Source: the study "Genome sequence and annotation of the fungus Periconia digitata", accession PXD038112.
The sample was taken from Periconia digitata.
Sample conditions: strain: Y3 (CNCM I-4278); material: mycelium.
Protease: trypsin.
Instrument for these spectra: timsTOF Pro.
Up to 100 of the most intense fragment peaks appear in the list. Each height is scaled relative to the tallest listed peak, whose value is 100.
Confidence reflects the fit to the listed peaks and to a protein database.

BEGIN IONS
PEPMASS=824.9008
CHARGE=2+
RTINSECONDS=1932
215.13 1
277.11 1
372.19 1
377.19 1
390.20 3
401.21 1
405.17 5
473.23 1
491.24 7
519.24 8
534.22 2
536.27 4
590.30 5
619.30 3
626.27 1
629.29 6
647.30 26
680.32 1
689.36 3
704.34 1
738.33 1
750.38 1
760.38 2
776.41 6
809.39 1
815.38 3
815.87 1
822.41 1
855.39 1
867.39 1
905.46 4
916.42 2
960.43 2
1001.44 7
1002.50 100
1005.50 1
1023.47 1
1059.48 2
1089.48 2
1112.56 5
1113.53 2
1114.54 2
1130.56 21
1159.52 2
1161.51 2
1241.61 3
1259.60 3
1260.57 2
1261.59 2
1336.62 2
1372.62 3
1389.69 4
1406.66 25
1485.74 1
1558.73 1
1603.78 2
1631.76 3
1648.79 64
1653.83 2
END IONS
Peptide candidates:
1) EIFEQPESVVNAMR 99%
Mods: none
Matched intensity: 83%
Bond coverage: 11 of 13
From protein: glutamine--fructose-6-phosphate transaminase (isomerizing) (PDIGIT_LOCUS15211, A0A9W4UTY2)
Taxon: Periconia digitata
Ions assigned:
- 377.19: y3
- 491.24: y4
- 590.30: y5
- 689.36: y6
- 776.41: y7
- 905.46: y8
- 1002.50: y9
- 1130.56: y10
- 1259.60: y11
- 1406.66: y12
- 760.38: y13(2+)
- 390.20: b3
- 519.24: b4
- 647.30: b5
- 960.43: b8
- 1059.48: b9
- 473.23: y4-18
- 1112.56: y10-18
- 1113.53: y10-17
- 372.19: b3-18
- 629.29: b5-18
- 855.39: b7-18
- 215.13: a2
- 619.30: a5
- 1648.79: precursor
- 405.17: FEQ internal
- 1114.54: y10-17 13C